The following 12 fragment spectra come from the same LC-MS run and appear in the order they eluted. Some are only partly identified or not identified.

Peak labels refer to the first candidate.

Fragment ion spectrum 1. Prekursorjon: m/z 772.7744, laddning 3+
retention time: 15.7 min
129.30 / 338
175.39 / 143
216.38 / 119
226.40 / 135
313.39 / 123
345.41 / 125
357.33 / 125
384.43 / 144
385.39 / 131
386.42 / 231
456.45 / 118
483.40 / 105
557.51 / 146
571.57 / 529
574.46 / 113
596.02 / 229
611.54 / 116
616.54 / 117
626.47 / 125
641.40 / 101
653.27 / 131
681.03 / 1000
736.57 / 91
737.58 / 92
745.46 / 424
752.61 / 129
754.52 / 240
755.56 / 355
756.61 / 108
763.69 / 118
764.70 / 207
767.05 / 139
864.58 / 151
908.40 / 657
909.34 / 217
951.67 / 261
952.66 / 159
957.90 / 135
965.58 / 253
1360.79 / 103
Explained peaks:
| m/z | ion |
|---|---|
| 129.30 | y1-H2O |
| 386.42 | y4 |
| 483.40 | b5-H2O |
| 574.46 | b12-H2O^2+ |
| 611.54 | y6 |
| 653.27 | y14^2+ |
| 736.57 | y8-NH3 |
| 908.40 | y19^2+ |
| 951.67 | y10 |
| 952.66 | y10 13C |
| 957.90 | y20^2+ |
| 965.58 | b20^2+ |
First choice: QSSVVPSKPTPGAKPTAAPKPAAK isolated at M+1 - very likely
Theoretical neutral mass: 2314.3009 Da | Protein: Adenylyl cyclase-associated protein (A0A913XY35) | Taxon: Exaiptasia diaphana | Residues whose order the peaks leave open: Q1-V4, P6-T10, P11-K14, P15-A18, P19-K20, P21-K24

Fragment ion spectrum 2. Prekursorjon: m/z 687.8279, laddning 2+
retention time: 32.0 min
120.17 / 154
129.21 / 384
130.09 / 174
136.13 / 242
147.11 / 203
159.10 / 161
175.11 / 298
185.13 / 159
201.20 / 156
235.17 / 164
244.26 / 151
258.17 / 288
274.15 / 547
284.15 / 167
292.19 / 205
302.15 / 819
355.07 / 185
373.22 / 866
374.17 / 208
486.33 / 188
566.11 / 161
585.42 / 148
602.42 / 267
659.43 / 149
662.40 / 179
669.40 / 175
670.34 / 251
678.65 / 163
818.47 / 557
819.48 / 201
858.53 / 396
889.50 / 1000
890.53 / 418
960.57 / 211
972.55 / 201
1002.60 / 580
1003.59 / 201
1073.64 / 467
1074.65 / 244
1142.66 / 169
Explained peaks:
| m/z | ion |
|---|---|
| 175.11 | y1 |
| 274.15 | a2 |
| 284.15 | b2-H2O |
| 302.15 | b2 |
| 355.07 | b3-H2O |
| 373.22 | b3 |
| 374.17 | b3 13C |
| 486.33 | b4 |
| 585.42 | y5-NH3 |
| 602.42 | y5 |
| 818.47 | y7 |
| 819.48 | y7 13C |
| 889.50 | y8 |
| 890.53 | y8 13C |
| 1002.60 | y9 |
| 1003.59 | y9 13C |
| 1073.64 | y10 |
| 1074.65 | y10 13C |
First choice: [Carbamidomethyl]-DEALAESGELQR - long shot / DE[Carbamidomethyl]ALAESGELQR - long shot / D[Carbamidomethyl]EALAESGELQR - long shot
Positional isomers that this scan does not fully resolve.

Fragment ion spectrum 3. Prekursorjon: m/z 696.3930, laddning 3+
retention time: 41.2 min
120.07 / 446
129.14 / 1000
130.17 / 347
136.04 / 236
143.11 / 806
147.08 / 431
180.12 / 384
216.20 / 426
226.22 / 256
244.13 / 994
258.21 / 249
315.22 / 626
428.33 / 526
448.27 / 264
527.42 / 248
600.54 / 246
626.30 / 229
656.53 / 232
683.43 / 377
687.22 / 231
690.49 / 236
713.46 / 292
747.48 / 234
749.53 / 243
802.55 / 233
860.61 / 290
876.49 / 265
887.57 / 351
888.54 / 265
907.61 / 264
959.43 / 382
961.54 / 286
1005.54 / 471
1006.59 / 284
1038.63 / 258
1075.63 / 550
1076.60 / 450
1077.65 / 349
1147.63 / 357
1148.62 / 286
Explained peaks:
| m/z | ion |
|---|---|
| 120.07 | imm F |
| 129.14 | y1-H2O |
| 147.08 | y1 |
| 600.54 | y11^2+ |
| 626.30 | b13-H2O^2+ or b13-NH3^2+ |
| 683.43 | b7 |
| 802.55 | y15^2+ or a8 |
| 887.57 | b9 |
| 961.54 | b19-H2O^2+ |
First choice: GRLGVTVFGPGKVEQEVSVK isolated at M+1 - toss-up

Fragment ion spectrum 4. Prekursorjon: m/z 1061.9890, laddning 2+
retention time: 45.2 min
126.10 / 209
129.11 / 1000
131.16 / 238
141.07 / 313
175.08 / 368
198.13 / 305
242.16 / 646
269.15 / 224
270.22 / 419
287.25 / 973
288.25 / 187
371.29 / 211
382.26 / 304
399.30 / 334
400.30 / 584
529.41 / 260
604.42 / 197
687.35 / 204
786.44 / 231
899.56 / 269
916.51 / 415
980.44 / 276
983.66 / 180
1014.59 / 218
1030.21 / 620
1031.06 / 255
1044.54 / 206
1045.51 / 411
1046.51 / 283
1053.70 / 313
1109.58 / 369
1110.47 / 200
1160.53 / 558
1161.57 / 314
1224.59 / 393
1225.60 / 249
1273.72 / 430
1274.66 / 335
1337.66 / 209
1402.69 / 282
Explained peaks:
| m/z | ion |
|---|---|
| 131.16 | a1 |
| 175.08 | y1 |
| 269.15 | b2-H2O |
| 270.22 | b2-NH3 |
| 287.25 | b2 |
| 382.26 | b3-H2O |
| 400.30 | b3 |
| 529.41 | b4 |
| 604.42 | y4 |
| 786.44 | b6 |
| 899.56 | b7 |
| 980.44 | y7 |
| 1014.59 | b8 |
| 1109.58 | y8 |
| 1110.47 | y8 13C |
| 1224.59 | y9 |
| 1225.60 | y9 13C |
| 1337.66 | y10 |
First choice: [Carbamidomethyl]-TKLEQELDETQM[Oxidation]NWER - toss-up

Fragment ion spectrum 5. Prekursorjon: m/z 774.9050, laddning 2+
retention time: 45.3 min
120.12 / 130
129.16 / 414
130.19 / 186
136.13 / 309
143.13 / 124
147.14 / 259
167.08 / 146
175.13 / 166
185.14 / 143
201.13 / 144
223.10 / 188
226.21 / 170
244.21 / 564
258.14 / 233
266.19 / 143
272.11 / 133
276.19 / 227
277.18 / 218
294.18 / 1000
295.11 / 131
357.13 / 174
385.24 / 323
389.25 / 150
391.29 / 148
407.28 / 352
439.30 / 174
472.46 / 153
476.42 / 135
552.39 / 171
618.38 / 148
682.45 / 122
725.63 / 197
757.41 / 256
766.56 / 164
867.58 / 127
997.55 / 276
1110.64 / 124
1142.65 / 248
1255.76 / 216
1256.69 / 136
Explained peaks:
| m/z | ion |
|---|---|
| 120.12 | imm F |
| 129.16 | y1-H2O |
| 136.13 | imm Y |
| 147.14 | y1 |
| 258.14 | y2-H2O |
| 266.19 | a2 |
| 276.19 | y2 or b2-H2O |
| 294.18 | b2 |
| 389.25 | b3-H2O |
| 407.28 | b3 |
| 439.30 | y3 |
| 552.39 | y4 |
| 682.45 | b5 |
| 725.63 | y11^2+ |
| 867.58 | y7 |
| 997.55 | b8 |
| 1110.64 | b9 |
| 1142.65 | y9 |
| 1255.76 | y10 |
First choice: VH[Carbamidomethyl]IFQTVDLYEK - toss-up / [Carbamidomethyl]-VHIFQTVDLYEK - long shot
Positional isomers that this scan does not fully resolve.

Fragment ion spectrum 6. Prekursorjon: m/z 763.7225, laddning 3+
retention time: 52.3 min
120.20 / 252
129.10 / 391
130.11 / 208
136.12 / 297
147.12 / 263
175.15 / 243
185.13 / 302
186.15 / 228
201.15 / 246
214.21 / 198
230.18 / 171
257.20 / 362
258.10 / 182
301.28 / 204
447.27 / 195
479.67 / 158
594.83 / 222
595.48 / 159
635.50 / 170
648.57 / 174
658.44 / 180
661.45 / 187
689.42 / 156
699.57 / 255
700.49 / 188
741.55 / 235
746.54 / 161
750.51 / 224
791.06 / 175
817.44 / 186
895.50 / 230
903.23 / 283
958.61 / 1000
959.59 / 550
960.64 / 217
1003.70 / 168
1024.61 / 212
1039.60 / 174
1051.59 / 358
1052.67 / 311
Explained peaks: none
First choice: no confident match

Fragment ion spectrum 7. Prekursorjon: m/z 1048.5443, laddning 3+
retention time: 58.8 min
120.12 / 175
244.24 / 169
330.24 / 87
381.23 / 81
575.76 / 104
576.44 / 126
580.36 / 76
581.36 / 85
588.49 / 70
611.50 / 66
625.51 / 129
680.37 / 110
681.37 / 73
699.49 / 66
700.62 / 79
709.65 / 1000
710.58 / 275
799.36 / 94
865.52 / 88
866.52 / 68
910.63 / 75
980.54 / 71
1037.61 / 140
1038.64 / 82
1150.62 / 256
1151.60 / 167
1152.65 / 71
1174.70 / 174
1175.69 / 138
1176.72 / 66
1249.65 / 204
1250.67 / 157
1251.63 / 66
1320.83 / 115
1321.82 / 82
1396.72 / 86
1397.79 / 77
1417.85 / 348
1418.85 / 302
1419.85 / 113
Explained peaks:
| m/z | ion |
|---|---|
| 120.12 | imm F |
| 244.24 | y2 |
| 381.23 | y3 |
| 575.76 | b13^2+ |
| 580.36 | y5 |
| 581.36 | b6 |
| 625.51 | b14^2+ |
| 680.37 | b7 |
| 709.65 | y14^2+ |
| 799.36 | b17^2+ |
| 865.52 | b10 |
| 1150.62 | b13 |
| 1151.60 | b13 13C |
| 1249.65 | b14 |
| 1250.67 | b14 13C |
| 1320.83 | y13 |
| 1321.82 | y13 13C |
| 1396.72 | b15 |
| 1397.79 | b15 13C |
| 1417.85 | y14 |
| 1418.85 | y14 13C |
First choice: GLESGHVGGAGLDVFVTEPPTGTSALLAQHPK isolated at M+1 - very likely
Theoretical neutral mass: 3141.6095 Da | Residues whose order the peaks leave open: G1-H6, G8-A10, G11-D13, V16-T17, P20-L27, A28-Q29, P31-K32

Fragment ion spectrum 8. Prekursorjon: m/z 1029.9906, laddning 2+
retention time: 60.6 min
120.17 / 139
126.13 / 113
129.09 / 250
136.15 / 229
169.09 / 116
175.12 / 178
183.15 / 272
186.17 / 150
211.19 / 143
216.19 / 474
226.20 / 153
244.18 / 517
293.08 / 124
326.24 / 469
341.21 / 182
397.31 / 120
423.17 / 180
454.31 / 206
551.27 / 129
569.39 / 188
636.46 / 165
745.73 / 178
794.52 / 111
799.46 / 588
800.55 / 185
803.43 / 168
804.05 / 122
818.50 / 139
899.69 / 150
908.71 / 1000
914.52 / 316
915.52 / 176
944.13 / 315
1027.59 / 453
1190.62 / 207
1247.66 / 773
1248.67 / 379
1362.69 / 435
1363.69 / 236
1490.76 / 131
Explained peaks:
| m/z | ion |
|---|---|
| 120.17 | imm F |
| 136.15 | imm Y |
| 175.12 | y1 |
| 216.19 | a2 |
| 226.20 | b2-H2O |
| 244.18 | b2 |
| 341.21 | b3 |
| 423.17 | y3 |
| 454.31 | b4 |
| 551.27 | b5-H2O |
| 569.39 | b5 |
| 636.46 | y5 |
| 794.52 | b7-H2O or y13-H2O^2+ |
| 799.46 | y6 |
| 800.55 | y6 13C |
| 803.43 | y13^2+ |
| 899.69 | y15-H2O^2+ |
| 908.71 | y15^2+ |
| 914.52 | y7 |
| 915.52 | y7 13C |
| 944.13 | y16^2+ |
| 1027.59 | y8 |
| 1190.62 | y9 |
| 1247.66 | y10 |
| 1248.67 | y10 13C |
| 1362.69 | y11 |
| 1363.69 | y11 13C |
| 1490.76 | y12 |
First choice: [Carbamidomethyl]-DAPIDKDGYLDYNVFTR - very likely
Theoretical neutral mass: 2057.9694 Da | Protein: EF-hand domain-containing protein (A0A913XCD3) | Taxon: Exaiptasia diaphana | Residues whose order the peaks leave open: N13-V14, F15-T16

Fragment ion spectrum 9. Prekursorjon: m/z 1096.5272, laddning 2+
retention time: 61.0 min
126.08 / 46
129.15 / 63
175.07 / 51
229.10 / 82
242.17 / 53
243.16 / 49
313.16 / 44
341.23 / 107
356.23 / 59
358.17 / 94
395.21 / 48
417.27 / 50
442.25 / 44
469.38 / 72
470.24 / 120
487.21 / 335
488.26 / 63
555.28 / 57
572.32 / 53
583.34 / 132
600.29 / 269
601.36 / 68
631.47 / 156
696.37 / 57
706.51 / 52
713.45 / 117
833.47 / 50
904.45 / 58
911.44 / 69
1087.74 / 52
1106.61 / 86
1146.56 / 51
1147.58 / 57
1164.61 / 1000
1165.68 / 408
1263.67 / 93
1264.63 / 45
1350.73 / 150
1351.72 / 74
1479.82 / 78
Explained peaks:
| m/z | ion |
|---|---|
| 175.07 | y1 |
| 229.10 | b2 |
| 341.23 | b3-NH3 |
| 358.17 | b3 |
| 417.27 | y3 |
| 470.24 | b4-NH3 |
| 487.21 | b4 |
| 488.26 | b4 13C |
| 572.32 | a5 |
| 600.29 | b5 |
| 601.36 | b5 13C |
| 631.47 | y5 |
| 696.37 | b6-NH3 |
| 713.45 | b6 |
| 833.47 | y7 |
| 904.45 | y8 |
| 911.44 | b8-H2O |
| 1087.74 | precursor-H2O^2+ |
| 1146.56 | y10-H2O |
| 1147.58 | y10-NH3 |
| 1164.61 | y10 |
| 1165.68 | y10 13C |
| 1263.67 | y11 |
| 1264.63 | y11 13C |
| 1350.73 | y12 |
| 1351.72 | y12 13C |
| 1479.82 | y13 |
First choice: [Carbamidomethyl]-NGEELLESVPYASDTIQNR - toss-up

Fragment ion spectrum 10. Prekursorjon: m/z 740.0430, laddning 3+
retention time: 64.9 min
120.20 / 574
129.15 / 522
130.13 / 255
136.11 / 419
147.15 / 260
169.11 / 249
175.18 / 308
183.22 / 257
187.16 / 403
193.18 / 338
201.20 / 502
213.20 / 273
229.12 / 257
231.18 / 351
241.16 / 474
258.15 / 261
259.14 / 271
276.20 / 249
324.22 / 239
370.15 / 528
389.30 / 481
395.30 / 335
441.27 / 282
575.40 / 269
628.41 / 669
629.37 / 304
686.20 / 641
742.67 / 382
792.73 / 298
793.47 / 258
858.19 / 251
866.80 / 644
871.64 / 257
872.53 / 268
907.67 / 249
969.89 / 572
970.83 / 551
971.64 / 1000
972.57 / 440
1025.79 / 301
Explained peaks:
| m/z | ion |
|---|---|
| 120.20 | imm F |
| 129.15 | y1-H2O |
| 136.11 | imm Y |
| 147.15 | y1 |
| 231.18 | a2 |
| 258.15 | y2-H2O |
| 259.14 | b2 |
| 276.20 | y2 |
| 370.15 | b3-H2O |
| 389.30 | y3 |
| 628.41 | y10^2+ |
| 686.20 | y11^2+ |
| 742.67 | y12^2+ |
| 792.73 | y13^2+ |
| 866.80 | y14^2+ |
| 907.67 | y7 or y15-NH3^2+ |
First choice: EEEVFTLN[Deamidated]GKYEYLILEK - very likely
Theoretical neutral mass: 2217.1093 Da | Protein: Uncharacterized protein (A0A913XQA7) | Taxon: Exaiptasia diaphana | Residues whose order the peaks leave open: E3-V4, G9-I15

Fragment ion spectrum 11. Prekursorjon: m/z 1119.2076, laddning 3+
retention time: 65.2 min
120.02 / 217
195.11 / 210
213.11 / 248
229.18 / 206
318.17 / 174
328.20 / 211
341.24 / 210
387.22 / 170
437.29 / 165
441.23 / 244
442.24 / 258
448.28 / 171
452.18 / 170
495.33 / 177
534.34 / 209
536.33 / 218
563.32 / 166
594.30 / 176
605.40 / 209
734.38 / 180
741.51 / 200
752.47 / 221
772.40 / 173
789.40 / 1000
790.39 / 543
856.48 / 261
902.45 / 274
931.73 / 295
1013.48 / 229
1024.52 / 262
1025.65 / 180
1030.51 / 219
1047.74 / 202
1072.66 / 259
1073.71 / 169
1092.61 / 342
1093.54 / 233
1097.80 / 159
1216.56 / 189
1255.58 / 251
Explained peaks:
| m/z | ion |
|---|---|
| 120.02 | imm F |
| 229.18 | b2 |
| 328.20 | b3 |
| 441.23 | b4 |
| 563.32 | y6 |
| 741.51 | b7 or b13-H2O^2+ |
| 772.40 | y8-NH3 |
| 789.40 | y8 |
| 790.39 | y8 13C |
| 856.48 | b8 |
| 902.45 | y9 |
| 931.73 | b16^2+ |
| 1013.48 | y10-NH3 |
| 1030.51 | y10 |
| 1092.61 | b10 |
| 1093.54 | b10 13C |
| 1216.56 | y12 |
First choice: IDVIDANDHVPYFSQM[Oxidation]LYSVQIPENTGSGK isolated at M+2 - very likely
Theoretical neutral mass: 3352.5922 Da | Protein: Uncharacterized protein (A0A913X7I8) | Taxon: Exaiptasia diaphana | Residues whose order the peaks leave open: I1-D2, D5-D8, H9-V10, P11-M16, L17-Y18, S19-V20, P23-E24, N25-K30

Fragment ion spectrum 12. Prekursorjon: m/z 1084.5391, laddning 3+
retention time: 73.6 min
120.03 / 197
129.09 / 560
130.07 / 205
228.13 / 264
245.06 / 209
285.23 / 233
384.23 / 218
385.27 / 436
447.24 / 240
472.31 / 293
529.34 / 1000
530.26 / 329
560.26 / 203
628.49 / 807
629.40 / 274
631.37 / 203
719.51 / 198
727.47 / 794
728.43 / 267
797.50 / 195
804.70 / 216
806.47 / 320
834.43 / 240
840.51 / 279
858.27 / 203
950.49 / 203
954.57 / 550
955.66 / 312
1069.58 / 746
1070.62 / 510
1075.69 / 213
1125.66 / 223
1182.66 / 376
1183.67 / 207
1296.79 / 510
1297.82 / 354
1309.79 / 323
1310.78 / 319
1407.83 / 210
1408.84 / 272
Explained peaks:
| m/z | ion |
|---|---|
| 120.03 | imm F |
| 129.09 | a1 |
| 285.23 | b2 |
| 384.23 | b3 |
| 385.27 | y3 |
| 472.31 | y4 |
| 529.34 | y5 |
| 530.26 | y5 13C |
| 628.49 | y6 |
| 629.40 | y6 13C |
| 631.37 | b5-NH3 |
| 719.51 | b6 |
| 727.47 | y7 |
| 728.43 | y7 13C |
| 806.47 | b14-H2O^2+ or a7 |
| 834.43 | b7 |
| 840.51 | y8 |
| 954.57 | y9 |
| 955.66 | y9 13C |
| 1069.58 | y10 |
| 1070.62 | y10 13C |
| 1182.66 | y11 |
| 1183.67 | y11 13C |
| 1296.79 | y12 |
| 1297.82 | y12 13C |
| 1407.83 | y13-NH3 |
First choice: [Carbamidomethyl]-VKVTYADDFEDSDSVVQNLDNIVVGSPLR - likely

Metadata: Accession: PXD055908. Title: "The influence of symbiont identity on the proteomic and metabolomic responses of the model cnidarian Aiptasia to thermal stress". In terms of species, the sample is from Exaiptasia diaphana. The sample: material: host tissue fraction (symbionts removed). Digestion protease: trypsin. MS/MS on Orbitrap Fusion Lumos, fragmentation by HCD. The fragment scans are low resolution (about ±0.5 m/z).